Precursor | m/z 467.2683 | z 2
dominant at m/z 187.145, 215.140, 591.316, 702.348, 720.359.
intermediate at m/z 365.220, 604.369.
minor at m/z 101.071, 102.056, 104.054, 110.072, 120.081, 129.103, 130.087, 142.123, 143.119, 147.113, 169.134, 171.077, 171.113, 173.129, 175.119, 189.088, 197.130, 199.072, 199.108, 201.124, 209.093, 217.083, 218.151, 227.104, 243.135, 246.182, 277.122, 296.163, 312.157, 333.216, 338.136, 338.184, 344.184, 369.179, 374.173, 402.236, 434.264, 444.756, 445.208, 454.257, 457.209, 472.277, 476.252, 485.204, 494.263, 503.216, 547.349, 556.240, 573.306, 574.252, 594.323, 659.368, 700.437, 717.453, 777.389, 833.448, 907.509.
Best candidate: ESLGLTSVK - 0.90
Modified residues: none; Error: +4.5 ppm; Matched intensity: 12%; Backbone bonds with an ion: 7 of 8; Protein match: Aldehyde oxidoreductase (mop, Q72BS5); Residues: 29-37; Neutral mass: 932.522 Da; Stretches of unproven order: E1-S2
Annotation: 147.113 is y1+; 246.182 is y2+; 333.216 is y3+; 434.264 is y4+; 547.349 is y5+; 604.369 is y6+; 717.453 is y7+; 217.083 is b2+; 129.103 is y1-H2O+; 130.087 is y1-NH3+; 199.072 is b2-H2O+; 312.157 is b3-H2O+; 369.179 is b4-H2O+; 102.056 is a1+; 189.088 is a2+
Another precursor seems to contribute: TLEPEFAK [z=2] - 215.140 is b2+; 218.151 is y2+; 344.184 is b3+; 365.220 is y3+; 494.263 is y4+; 591.316 is y5+; 720.359 is y6+; 833.448 is y7+

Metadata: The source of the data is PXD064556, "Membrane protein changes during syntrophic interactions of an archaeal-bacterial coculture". Species in the dataset: Nitratidesulfovibrio vulgaris str. Hildenborough and Methanococcus maripaludis S2. Conditions of this sample: material: whole cells; medium: CCMA medium, anaerobic, 37 °C; time: stationary phase. The protease used was trypsin. MS2 spectra: HCD, acquired on Orbitrap Exploris 480.